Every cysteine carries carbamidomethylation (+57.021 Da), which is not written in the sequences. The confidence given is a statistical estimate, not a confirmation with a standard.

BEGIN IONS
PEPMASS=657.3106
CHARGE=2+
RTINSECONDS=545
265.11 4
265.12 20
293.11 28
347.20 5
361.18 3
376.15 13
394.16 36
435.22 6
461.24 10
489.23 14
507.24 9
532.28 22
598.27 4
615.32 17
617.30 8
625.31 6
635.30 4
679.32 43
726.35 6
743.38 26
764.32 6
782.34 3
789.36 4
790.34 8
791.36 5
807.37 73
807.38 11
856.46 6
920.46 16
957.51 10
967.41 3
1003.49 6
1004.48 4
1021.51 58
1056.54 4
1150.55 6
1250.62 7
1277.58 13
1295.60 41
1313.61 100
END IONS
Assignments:
347.20	y3
461.24	y4
532.28	y5
679.32	y6
807.38	y7
920.46	y8
1021.51	y9
1150.55	y10
293.11	b2
394.16	b3
507.24	b4
635.30	b5
782.34	b6
967.41	b8
615.32	y6-CH4SO
743.38	y7-CH4SO
789.36	y7-H2O
790.34	y7-NH3
856.46	y8-CH4SO
957.51	y9-CH4SO
1003.49	y9-H2O
1004.48	y9-NH3
376.15	b3-H2O
489.23	b4-H2O
617.30	b5-H2O
764.32	b6-H2O
265.12	a2
625.31	precursor-CH4SO^2+
1313.61	precursor
Match: YETIQM(+15.99)ANTAR
Certainty: 99%
Next best: nothing close
Mods: oxidation on M6
Calculated monoisotopic mass: 1312.6082 Da
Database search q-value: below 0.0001
Taxon: Akkermansia muciniphila
Measured neutral mass: 1312.607 Da

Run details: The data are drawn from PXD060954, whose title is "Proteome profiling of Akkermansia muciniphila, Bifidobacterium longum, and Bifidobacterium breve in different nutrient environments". Sample origin: Akkermansia muciniphila ATCC BAA-835. The proteins had been digested by trypsin. The peptides were measured on timsTOF Pro.